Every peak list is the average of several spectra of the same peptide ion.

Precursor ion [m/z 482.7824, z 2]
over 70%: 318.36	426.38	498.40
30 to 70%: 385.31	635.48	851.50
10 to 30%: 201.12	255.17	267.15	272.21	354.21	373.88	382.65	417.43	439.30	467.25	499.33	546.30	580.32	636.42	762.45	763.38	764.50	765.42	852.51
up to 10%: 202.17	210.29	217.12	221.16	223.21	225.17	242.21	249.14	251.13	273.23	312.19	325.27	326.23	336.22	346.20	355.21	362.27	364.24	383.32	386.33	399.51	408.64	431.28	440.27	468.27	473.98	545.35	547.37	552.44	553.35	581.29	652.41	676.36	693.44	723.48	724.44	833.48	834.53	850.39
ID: ISEHLLPR (99%)
PTMs: none; Formula: C43H73N13O12; Monoisotopic mass: 963.5502 Da; Intensity explained: 73%; Bond coverage: 6 of 7; From protein: Sulfite reductase [NADPH] hemoprotein beta-component (cysI, P17846); Protein positions: 177-184; Residues whose order the peaks leave open: P7-R8
Fragment matches:
201.12: b2+
255.17: y2-NH3+
272.21: y2+
312.19: b3-H2O+
318.36: y5++
373.88: y6-H2O++
385.31: y3+
386.33: y3+ M+1
417.43: y7-H2O++
426.38: y7++
439.30: a4+
467.25: b4+
468.27: b4+ M+1
498.40: y4+
499.33: y4+ M+1
580.32: b5+
581.29: b5+ M+1
635.48: y5+
636.42: y5+ M+1
693.44: b6+
762.45: a7+
764.50: y6+
765.42: y6+ M+1
833.48: y7-H2O+
834.53: y7-NH3+
851.50: y7+
852.51: y7+ M+1

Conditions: Origin (species): Escherichia coli. Method used for fragmentation: HCD. Fragment m/z values are accurate only to about 0.5.